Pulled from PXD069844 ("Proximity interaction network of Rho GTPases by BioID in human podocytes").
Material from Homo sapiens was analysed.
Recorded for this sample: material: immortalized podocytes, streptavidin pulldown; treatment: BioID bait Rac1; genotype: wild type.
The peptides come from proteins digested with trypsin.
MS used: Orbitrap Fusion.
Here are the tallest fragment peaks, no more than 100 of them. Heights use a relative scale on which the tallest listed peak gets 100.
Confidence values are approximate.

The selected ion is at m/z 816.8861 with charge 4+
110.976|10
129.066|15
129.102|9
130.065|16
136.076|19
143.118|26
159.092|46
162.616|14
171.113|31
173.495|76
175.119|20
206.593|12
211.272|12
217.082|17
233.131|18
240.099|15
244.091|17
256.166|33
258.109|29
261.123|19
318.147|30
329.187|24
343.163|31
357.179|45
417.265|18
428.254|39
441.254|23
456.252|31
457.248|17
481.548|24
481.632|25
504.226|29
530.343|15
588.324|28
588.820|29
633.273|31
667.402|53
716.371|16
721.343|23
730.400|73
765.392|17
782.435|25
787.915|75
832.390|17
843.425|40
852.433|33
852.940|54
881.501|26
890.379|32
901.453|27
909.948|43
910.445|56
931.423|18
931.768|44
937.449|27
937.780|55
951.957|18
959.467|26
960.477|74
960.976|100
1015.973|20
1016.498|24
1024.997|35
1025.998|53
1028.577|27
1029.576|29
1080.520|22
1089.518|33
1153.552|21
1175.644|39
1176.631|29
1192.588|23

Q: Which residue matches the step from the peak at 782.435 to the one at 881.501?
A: Gap of 99.066 observed, consistent with residue mass 99.068 for valine (V).

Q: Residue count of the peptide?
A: It contains 28 residues.

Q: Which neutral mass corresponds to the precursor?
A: Neutral mass = 4 × (m/z − 1.00728) = 3263.515 Da.

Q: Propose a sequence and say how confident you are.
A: {"VAGDLPYGWEQETDEN(+0.98)GQVFFVDHINKR": "98%"}

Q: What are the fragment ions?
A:
m/z 129.066: internal AG
m/z 136.076: immonium Y
m/z 143.118: a2
m/z 159.092: immonium W
m/z 171.113: b2
m/z 175.119: y1
m/z 217.082: internal TD
m/z 233.131: internal PY-CO
m/z 240.099: internal EQ-H2O
m/z 258.109: internal EQ
m/z 261.123: internal PY
m/z 318.147: internal PYG
m/z 343.163: b4
m/z 357.179: internal AGDL
m/z 417.265: y3
m/z 428.254: a5
m/z 441.254: y7^2+
m/z 456.252: b5
m/z 504.226: internal PYGW
m/z 530.343: y4
m/z 588.324: y9^2+
m/z 633.273: internal PYGWE
m/z 667.402: y5
m/z 716.371: b7
m/z 730.400: y12^2+
m/z 765.392: y6-NH3
m/z 782.435: y6
m/z 787.915: y13^2+
m/z 843.425: y14-H2O^2+
m/z 852.433: y14^2+
m/z 852.940: y14^2+ isotope
m/z 881.501: y7
m/z 901.453: y15-NH3^2+
m/z 909.948: y15^2+
m/z 910.445: y15^2+ isotope
m/z 951.957: y16-NH3^2+
m/z 959.467: b9
m/z 960.477: y16^2+
m/z 960.976: y16^2+ isotope
m/z 1015.973: y17-H2O^2+
m/z 1016.498: y17-NH3^2+
m/z 1024.997: y17^2+
m/z 1028.577: y8
m/z 1029.576: y8 isotope
m/z 1080.520: y18-NH3^2+
m/z 1153.552: y19^2+
m/z 1175.644: y9